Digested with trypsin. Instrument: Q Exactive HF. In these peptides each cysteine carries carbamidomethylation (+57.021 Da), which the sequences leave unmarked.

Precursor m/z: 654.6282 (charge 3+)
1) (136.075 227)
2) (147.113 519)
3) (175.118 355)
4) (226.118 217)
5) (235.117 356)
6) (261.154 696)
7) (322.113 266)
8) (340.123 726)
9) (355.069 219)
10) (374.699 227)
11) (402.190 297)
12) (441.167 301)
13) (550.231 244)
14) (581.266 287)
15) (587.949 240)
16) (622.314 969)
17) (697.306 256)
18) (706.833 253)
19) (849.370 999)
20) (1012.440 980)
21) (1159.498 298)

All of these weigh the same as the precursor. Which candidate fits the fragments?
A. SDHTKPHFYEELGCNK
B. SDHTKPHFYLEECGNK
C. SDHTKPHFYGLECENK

Answer: C
Matched ions (b and y): 9 for A, 9 for B and 11 for C.

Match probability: 0.90
Explained peaks: 849.370 y7; 1012.440 y8; 340.123 b3; 261.154 y2; 147.113 y1; 235.117 internal PH; 441.167 b4; 1159.498 y9; 402.190 b7(2+); 322.113 b3-H2O; 697.306 y11(2+); 706.833 b12(2+); 550.231 y4; 136.075 imm(Y)